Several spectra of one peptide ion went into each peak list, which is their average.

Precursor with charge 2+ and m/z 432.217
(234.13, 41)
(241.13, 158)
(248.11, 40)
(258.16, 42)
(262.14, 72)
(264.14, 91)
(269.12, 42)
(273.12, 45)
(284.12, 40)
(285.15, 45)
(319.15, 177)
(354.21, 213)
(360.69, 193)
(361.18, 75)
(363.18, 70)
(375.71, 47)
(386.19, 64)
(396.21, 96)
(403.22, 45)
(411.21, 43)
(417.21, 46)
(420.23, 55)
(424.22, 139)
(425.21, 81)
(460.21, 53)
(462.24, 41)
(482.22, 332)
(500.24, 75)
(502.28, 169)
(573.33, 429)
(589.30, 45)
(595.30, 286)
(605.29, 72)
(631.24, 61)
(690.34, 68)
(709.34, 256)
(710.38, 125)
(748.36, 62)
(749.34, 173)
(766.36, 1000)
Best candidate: PGNLYGDK
Posterior probability: 99%
Could also be: nothing close
PTMs: none
Formula: C38H58N10O13
Share of listed intensity explained: 50%
Bond coverage: 6 of 7
Identified fragments: 262.14 -> y(2), 319.15 -> y(3), 482.22 -> y(4), 595.30 -> y(5), 709.34 -> y(6), 766.36 -> y(7), 269.12 -> b(3), 748.36 -> y(7)-H2O, 749.34 -> y(7)-NH3, 241.13 -> a(3), 285.15 -> internal-GNL

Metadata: The biological material was derived from Zea mays. Fragmentation type: CID.